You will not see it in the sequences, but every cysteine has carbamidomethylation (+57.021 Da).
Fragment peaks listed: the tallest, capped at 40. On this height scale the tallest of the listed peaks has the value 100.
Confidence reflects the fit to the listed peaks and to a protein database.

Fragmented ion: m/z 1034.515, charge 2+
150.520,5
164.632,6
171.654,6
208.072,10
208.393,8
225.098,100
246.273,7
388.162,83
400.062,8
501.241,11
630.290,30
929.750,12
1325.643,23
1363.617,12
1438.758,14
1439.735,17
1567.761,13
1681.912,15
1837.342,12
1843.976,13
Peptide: SHYIELTEENFESTIKK - 90%
Matched intensity: 71% | Backbone bonds with an ion: 6 of 16 | Protein: Thioredoxin (trxA, P66928) | Location: 2-18
Assignments:
225.098  b2
388.162  b3
501.241  b4
630.290  b5
1325.643  y11
1363.617  b11
1438.758  y12
1567.761  y13

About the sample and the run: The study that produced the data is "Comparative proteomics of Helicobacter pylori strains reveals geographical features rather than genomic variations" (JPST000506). Experimental condition: organism: Helicobacter pylori. The digestion used trypsin.